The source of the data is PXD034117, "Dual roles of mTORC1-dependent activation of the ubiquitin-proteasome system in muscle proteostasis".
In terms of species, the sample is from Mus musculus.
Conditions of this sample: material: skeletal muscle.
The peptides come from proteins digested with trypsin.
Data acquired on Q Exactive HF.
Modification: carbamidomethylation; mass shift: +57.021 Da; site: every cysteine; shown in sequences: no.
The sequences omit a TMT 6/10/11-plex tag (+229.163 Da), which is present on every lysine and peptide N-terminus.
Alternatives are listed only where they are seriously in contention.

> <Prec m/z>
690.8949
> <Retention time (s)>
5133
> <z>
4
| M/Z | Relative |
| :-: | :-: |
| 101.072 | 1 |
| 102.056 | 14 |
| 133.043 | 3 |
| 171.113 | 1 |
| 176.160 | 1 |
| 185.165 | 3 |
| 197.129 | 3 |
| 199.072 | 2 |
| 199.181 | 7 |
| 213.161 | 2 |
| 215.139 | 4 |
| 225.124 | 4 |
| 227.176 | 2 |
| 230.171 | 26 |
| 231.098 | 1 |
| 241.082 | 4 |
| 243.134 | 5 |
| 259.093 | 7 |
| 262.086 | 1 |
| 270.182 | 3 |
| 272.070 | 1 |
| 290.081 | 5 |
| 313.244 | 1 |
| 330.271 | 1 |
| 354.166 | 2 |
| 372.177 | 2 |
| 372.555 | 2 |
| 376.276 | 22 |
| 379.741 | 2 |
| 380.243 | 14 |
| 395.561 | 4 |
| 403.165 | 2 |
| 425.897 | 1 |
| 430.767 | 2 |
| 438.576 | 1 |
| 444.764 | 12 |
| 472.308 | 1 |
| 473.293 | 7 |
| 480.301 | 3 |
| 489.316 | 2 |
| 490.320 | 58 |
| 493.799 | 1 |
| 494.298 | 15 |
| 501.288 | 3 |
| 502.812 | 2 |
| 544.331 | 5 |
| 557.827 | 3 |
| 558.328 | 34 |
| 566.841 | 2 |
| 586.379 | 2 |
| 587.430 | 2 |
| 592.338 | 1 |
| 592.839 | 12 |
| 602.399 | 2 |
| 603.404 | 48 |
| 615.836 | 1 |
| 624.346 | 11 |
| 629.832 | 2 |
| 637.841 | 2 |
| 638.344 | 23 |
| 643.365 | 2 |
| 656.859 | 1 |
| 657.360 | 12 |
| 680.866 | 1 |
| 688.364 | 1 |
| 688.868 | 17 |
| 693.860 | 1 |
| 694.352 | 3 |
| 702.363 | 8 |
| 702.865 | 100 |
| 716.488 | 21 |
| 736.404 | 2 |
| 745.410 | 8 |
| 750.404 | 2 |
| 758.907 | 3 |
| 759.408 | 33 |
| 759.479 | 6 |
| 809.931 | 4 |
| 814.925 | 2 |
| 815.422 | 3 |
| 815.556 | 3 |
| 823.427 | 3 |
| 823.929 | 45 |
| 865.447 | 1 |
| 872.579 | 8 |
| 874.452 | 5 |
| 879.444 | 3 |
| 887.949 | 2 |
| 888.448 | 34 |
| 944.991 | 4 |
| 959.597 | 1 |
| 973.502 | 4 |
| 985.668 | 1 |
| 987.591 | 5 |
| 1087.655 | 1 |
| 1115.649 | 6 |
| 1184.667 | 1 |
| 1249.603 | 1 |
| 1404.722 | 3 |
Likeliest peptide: KGDEVQCEIEELGVIINK
Chance of being right: 99%
Molecular formula: C112[13C]12H209N26[15N]3O38S | Matched intensity: 82% | Protein match: Oxaloacetate tautomerase Fahd2a, mitochondrial (Fahd2a, Q3TC72) | Residues: 294-311 | Species: Mus musculus | Precursor neutral mass: 2759.550 Da | Stretches of unproven order: G2-D3
Annotated peaks:
- y1, 376.276
- y2, 490.320
- y3, 603.404
- y4, 716.488
- y5, 815.556
- y6, 872.579
- y7, 985.668
- b1, 587.430
- b3, 759.479
- b3^2, 380.243
- b4^2, 444.764
- b5, 987.591
- b5^2, 494.298
- b6, 1115.649
- b6^2, 558.328
- b7^2, 638.344
- b8, 1404.722
- b8^2, 702.865
- b9^2, 759.408
- b10^2, 823.929
- b11^2, 888.448
- b12^2, 944.991
- b13^2, 973.502
- y2-18, 472.308
- y2-17, 473.293
- y3-17, 586.379
- b7-17^2, 629.832
- b8-18^2, 693.860
- b8-17^2, 694.352
- b9-18^2, 750.404
- b10-18^2, 814.925
- b10-17^2, 815.422
- b11-18^2, 879.444
- a5, 959.597
- a6, 1087.655
- int LG, 171.113
- int VI-28, 185.165
- int II-28, 199.181
- int VI, 213.161
- int EI-28, 215.139
- int EI-18, 225.124
- int II, 227.176
- int EE-28, 231.098
- int EE-18, 241.082
- int EI, 243.134
- int EE, 259.093
- int CE-28, 262.086
- int LGV, 270.182
- int CE-18, 272.070
- int CE, 290.081
- int EIE-18, 354.166
- int EIE, 372.177
- int CEI, 403.165
- Q immonium, 101.072
- E immonium, 102.056
- C(cam) immonium, 133.043
- whole tag, 230.171